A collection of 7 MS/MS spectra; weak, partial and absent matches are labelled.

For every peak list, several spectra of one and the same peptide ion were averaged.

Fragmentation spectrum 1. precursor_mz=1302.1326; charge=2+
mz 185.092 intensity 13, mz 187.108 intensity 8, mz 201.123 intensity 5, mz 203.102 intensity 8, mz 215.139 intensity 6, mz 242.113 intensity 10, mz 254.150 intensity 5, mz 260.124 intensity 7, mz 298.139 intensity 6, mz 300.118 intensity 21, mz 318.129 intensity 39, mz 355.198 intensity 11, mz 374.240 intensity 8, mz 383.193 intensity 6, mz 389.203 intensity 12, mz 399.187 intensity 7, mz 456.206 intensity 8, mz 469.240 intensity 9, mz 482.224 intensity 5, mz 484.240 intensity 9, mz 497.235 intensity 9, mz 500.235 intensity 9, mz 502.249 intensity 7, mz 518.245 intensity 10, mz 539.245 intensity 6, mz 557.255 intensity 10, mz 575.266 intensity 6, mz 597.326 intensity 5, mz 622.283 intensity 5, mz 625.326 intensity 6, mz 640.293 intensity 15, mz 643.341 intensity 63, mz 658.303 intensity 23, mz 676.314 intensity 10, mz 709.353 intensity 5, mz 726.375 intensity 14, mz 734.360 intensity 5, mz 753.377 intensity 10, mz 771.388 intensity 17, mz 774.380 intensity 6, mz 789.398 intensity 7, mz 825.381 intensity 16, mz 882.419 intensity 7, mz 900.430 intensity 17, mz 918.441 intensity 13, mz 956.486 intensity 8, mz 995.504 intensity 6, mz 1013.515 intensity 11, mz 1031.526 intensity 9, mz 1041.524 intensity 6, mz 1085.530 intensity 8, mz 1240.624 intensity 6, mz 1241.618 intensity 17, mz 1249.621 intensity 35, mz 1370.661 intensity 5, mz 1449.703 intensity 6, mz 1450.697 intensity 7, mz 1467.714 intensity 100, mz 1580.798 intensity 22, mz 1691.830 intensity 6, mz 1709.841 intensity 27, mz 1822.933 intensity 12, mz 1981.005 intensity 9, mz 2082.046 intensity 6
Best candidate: TTDVTGTIELPEGVEM[+57.0215]VMPGDNIK
Assignment confidence: moderate, 75%
Other candidates: TTDVTGTIELPEGVE[+57.0215]MVMPGDNIK (very weak, 5%); TTDVTGTIELPE[+57.0215]GVEMVMPGDNIK (very weak, 5%)
Localization is not certain.
Marked peaks for the leading candidate: {"b2-H2O+": 185.092, "b2+": 203.102, "int(TGT-H2O)": 242.113, "int(TGT)": 260.124, "b3-H2O+": 300.118, "b3+": 318.129, "y3+": 374.240, "int(PEGV)": 383.193, "b4-H2O+": 399.187, "int(PGDNI)": 497.235, "b5-H2O+": 500.235, "b5+": 518.245, "b6-H2O+": 557.255, "b6+": 575.266, "y6-H2O+": 625.326, "y6+": 643.341, "b7-H2O+": 658.303, "b7+": 676.314, "b8-H2O+": 771.388, "y7+": 774.380, "b8+": 789.398, "b9-H2O+": 900.430, "b9+": 918.441, "b10-H2O+": 1013.515, "b10+": 1031.526, "y20-NH3++": 1085.530}

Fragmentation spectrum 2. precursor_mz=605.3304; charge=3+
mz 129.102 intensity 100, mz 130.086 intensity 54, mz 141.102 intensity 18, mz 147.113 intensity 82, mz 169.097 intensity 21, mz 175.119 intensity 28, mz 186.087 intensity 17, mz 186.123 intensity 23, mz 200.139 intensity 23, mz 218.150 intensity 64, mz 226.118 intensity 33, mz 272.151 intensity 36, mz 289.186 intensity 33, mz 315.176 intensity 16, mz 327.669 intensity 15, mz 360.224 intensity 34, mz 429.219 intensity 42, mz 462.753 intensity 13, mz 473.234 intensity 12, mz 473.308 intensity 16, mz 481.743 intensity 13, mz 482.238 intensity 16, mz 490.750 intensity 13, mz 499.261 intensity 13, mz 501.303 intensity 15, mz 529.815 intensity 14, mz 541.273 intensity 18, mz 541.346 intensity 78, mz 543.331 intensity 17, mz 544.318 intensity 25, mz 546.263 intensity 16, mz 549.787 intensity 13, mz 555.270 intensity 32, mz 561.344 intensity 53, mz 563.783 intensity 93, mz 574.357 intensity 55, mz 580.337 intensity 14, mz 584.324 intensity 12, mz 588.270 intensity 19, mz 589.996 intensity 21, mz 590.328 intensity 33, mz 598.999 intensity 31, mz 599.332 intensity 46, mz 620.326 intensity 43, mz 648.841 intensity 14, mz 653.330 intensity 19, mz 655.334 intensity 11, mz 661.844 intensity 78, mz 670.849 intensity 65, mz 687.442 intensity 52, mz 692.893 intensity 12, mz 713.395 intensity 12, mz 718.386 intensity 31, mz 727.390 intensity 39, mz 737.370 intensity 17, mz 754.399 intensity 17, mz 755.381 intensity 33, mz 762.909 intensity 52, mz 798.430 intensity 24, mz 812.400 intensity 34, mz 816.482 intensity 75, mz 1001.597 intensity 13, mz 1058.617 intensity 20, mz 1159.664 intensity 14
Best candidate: TGRNPQTGK[+58.0055]EITIAAAK
Assignment confidence: very strong, 99%
PTMs: carboxymethylation on K9
Formula: C76H132N24O27
Backbone bonds with an ion: 13 of 16
From protein: DNA-binding protein HU-beta (hupB, P0ACF4)
Marked peaks: {"y1-H2O+": 129.102, "y1-NH3+": 130.086, "y1+": 147.113, "y2-H2O+": 200.139, "y2+": 218.150, "y3+": 289.186, "b3+": 315.176, "b6++": 327.669, "y4+": 360.224, "b4+": 429.219, "int(QTGK[+58.0055])": 473.234, "y5+": 473.308, "b9-H2O++": 490.750, "b10-H2O++": 555.270, "y6+": 574.357, "p-H2O+++": 599.332, "y7+": 687.442, "a7+": 727.390, "b7-H2O+": 737.370, "b14-H2O++": 754.399, "b7+": 755.381, "b8+": 812.400, "y8+": 816.482}

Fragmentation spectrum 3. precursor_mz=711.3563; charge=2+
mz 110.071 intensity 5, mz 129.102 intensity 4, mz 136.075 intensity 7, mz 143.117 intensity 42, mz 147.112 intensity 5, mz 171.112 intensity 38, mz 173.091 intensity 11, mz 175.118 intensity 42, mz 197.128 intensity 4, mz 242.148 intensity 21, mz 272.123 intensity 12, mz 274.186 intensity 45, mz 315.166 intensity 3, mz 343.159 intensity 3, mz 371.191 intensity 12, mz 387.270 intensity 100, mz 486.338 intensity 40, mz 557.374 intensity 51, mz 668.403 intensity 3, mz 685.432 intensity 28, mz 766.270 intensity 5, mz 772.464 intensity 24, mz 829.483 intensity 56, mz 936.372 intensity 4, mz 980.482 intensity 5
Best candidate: AVAEAC[+47.9847]GSQAVIVR
Assignment confidence: very strong, 99%
PTMs: trioxidation on C6
Formula: C57H100N18O22S
Backbone bonds with an ion: 12 of 13
From protein: Phosphoenolpyruvate-protein phosphotransferase (ptsI, P08839)
Marked peaks: {"a2+": 143.117, "b2+": 171.112, "y1+": 175.118, "b3+": 242.148, "int(AEA)": 272.123, "y2+": 274.186, "b4+": 371.191, "y3+": 387.270, "y4+": 486.338, "y5+": 557.374, "y6-NH3+": 668.403, "y6+": 685.432, "y7+": 772.464, "y8+": 829.483, "b10+": 936.372, "y9+": 980.482}

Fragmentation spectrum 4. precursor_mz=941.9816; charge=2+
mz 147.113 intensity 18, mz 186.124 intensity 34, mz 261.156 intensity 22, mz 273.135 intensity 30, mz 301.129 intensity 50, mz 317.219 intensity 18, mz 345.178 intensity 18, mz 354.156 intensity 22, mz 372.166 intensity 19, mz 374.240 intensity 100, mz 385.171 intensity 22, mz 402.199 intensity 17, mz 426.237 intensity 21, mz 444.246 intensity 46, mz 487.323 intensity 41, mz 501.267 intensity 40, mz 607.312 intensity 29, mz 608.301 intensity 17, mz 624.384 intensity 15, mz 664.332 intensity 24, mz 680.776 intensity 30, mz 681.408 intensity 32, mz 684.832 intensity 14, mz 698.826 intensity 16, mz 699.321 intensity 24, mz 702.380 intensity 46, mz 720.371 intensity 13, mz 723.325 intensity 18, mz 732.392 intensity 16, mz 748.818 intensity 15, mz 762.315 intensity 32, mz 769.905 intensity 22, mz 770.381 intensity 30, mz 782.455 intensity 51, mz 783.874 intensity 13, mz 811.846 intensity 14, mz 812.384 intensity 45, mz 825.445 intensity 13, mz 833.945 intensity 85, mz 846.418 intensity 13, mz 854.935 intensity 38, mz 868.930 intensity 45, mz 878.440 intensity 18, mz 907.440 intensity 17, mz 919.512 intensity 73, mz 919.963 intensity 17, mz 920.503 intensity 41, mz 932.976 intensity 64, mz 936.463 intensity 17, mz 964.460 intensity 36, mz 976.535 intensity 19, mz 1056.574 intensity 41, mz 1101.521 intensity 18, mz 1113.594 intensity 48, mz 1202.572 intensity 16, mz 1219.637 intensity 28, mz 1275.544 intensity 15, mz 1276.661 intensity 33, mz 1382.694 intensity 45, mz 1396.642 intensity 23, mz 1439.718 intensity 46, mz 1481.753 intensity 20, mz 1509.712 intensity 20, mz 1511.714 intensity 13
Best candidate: TDKVYYH[+57.0215]HTGHIGGIK
Assignment confidence: moderate, 70%
Other candidates: TDKVYYHH[+57.0215]TGHIGGIK (very weak, 20%); TDK[+57.0215]VYYHHTGHIGGIK (very weak, 5%)
Localization is not certain.
From protein: Large ribosomal subunit protein uL13 (rplM, P0AA10)
Marked peaks for the leading candidate: {"y1+": 147.113, "y3+": 317.219, "b3+": 345.178, "y4+": 374.240, "b4-H2O+": 426.237, "b4+": 444.246, "y5+": 487.323, "b5+": 607.312, "y6+": 624.384, "y7+": 681.408, "b11++": 698.826, "b11++ iso1": 699.321, "y12++": 720.371, "y13++": 769.905, "b6+": 770.381, "y8+": 782.455, "b13++": 783.874, "b14++": 812.384, "y14-NH3++": 825.445, "y14++": 833.945, "b15++": 868.930, "y9+": 919.512, "y9+ iso1": 920.503, "p-H2O++": 932.976, "a7+": 936.463, "b7+": 964.460, "b8+": 1101.521, "y10+": 1113.594, "b9+": 1202.572, "y11+": 1276.661, "b11+": 1396.642, "y12+": 1439.718, "b12+": 1509.712}

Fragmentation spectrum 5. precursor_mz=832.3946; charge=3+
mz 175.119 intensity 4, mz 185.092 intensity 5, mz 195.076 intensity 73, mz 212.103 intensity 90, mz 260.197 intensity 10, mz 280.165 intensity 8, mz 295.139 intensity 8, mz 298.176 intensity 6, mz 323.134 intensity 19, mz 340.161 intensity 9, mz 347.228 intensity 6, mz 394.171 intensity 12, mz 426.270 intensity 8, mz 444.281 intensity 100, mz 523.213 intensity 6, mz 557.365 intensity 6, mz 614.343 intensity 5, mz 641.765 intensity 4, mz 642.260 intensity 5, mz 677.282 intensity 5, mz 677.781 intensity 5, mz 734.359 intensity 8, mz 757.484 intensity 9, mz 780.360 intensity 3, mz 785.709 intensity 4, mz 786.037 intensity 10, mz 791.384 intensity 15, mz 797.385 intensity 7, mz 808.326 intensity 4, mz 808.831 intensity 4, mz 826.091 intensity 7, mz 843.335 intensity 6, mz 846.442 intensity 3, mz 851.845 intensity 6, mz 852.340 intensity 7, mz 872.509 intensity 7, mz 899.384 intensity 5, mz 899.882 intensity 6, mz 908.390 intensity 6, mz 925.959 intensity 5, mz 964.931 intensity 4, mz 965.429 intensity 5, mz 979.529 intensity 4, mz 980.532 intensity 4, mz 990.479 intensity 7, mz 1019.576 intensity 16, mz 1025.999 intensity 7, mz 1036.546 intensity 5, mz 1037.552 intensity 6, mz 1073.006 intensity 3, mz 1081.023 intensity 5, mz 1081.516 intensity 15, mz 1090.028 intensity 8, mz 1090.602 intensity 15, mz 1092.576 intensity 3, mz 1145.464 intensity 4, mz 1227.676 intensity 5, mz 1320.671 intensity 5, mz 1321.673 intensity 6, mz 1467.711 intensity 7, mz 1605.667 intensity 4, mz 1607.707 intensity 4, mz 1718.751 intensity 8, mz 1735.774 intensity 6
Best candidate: QM[+57.0215]QAEC[+57.0215]TFTNHAFDSLIPSLK
Assignment confidence: moderate, 80%
Other candidates: [+57.0215]-QMQAEC[+57.0215]TFTNHAFDSLIPSLK (very weak, 15%)
Localization is not certain.
From protein: ABC transporter arginine-binding protein 1 (artJ, P30860)
Marked peaks for the leading candidate: {"y2+": 260.197, "int(IPS-H2O)": 280.165, "int(IPS)": 298.176, "y3+": 347.228, "y4-H2O+": 426.270, "y4+": 444.281, "y5+": 557.365, "y11++": 614.343, "y7+": 757.484, "y8+": 872.509, "y16++": 925.959, "y17++": 990.479, "y9+": 1019.576, "y18++": 1025.999, "y19-H2O++": 1081.023, "y19-NH3++": 1081.516, "y19++": 1090.028, "y11+": 1227.676, "b13-H2O+": 1605.667}

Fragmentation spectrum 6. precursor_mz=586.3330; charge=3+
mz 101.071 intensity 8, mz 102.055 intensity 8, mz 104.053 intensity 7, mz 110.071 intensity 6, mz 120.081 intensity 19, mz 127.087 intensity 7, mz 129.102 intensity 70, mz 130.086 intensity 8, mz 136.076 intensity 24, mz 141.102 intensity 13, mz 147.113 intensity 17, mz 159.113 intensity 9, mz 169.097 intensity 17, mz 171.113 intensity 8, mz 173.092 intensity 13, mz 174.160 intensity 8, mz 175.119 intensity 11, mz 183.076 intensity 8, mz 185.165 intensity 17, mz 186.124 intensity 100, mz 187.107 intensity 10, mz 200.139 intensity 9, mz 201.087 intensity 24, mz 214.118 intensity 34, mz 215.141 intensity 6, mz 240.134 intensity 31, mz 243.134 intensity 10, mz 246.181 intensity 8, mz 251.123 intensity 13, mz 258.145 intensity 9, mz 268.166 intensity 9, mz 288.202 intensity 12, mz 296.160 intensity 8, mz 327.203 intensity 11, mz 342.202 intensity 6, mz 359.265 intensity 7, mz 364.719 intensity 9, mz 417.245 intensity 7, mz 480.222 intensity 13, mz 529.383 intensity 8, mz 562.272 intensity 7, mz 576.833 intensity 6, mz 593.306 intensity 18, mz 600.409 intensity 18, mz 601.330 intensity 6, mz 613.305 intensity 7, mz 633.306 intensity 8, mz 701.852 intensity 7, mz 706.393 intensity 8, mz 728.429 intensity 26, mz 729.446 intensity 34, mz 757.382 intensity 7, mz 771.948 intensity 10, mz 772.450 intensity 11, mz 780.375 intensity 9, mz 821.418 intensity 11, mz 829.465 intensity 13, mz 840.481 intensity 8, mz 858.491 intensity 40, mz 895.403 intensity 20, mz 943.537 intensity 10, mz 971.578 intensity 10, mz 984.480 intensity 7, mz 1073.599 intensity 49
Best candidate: NVLVEKPF[+0.9840]TPTIAQAK
Assignment confidence: weak, 50%
Other candidates: NVLVEKPF[+0.9840]TPTLAQAK (weak, 50%)
Marked peaks for the leading candidate: {"Q immonium": 101.071, "E immonium": 102.055, "F immonium": 120.081, "y1-H2O+": 129.102, "y1-NH3+": 130.086, "y1+": 147.113, "a2+": 186.124, "y2-H2O+": 200.139, "b2+": 214.118, "b3+": 327.203, "int(LVE)": 342.202, "y7++": 364.719, "y4+": 417.245, "b13++": 706.393, "y7+": 728.429}

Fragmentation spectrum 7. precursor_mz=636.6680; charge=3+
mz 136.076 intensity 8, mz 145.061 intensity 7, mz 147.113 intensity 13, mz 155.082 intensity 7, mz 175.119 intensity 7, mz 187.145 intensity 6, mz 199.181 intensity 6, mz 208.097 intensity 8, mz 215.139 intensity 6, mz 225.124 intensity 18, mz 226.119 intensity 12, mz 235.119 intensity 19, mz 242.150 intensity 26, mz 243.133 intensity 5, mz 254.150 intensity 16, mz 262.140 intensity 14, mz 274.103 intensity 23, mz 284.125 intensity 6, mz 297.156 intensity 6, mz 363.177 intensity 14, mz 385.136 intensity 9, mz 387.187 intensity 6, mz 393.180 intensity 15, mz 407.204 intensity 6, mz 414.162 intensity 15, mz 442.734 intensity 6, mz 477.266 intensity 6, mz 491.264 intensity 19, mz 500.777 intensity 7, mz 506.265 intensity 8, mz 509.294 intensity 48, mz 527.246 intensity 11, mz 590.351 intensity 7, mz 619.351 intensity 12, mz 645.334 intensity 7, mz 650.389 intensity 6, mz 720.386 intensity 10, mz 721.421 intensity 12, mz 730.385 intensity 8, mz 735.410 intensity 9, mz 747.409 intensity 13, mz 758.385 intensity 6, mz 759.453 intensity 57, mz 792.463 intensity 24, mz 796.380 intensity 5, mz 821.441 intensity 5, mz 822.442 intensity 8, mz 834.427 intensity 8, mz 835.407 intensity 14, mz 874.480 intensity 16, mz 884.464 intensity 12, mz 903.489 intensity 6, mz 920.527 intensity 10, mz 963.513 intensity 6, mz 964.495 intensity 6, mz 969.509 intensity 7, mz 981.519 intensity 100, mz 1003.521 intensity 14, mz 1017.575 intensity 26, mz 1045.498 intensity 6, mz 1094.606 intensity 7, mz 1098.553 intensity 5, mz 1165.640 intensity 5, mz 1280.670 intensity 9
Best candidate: IQSGELS[+27.9949]AIPHQLIMDK
Assignment confidence: strong, 85%
Other candidates: IQS[+27.9949]GELSAIPHQLIMDK (very weak, 10%)
Localization is not certain.
PTMs: formylation on S7
Formula: C83H138N22O27S
Backbone bonds with an ion: 12 of 16
From protein: D-tagatose-1,6-bisphosphate aldolase subunit GatZ (gatZ, P0C8J8)
Marked peaks for the leading candidate: {"y1+": 147.113, "b2-NH3+": 225.124, "b2+": 242.150, "y2+": 262.140, "int(SGE)": 274.103, "int(PHQ)": 363.177, "int(SGEL)": 387.187, "y3+": 393.180, "y7++": 442.734, "y8++": 491.264, "y4+": 506.265, "y5+": 619.351, "b12++": 645.334, "int(PHQLIM)": 720.386, "y6-NH3+": 730.385, "y6+": 747.409, "b8-H2O+": 796.380, "y7+": 884.464, "y8-H2O+": 963.513, "y8-NH3+": 964.495, "y8+": 981.519, "y9+": 1094.606, "y10+": 1165.640, "y11+": 1280.670}

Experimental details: Organism: Escherichia coli. Dissociation method: HCD.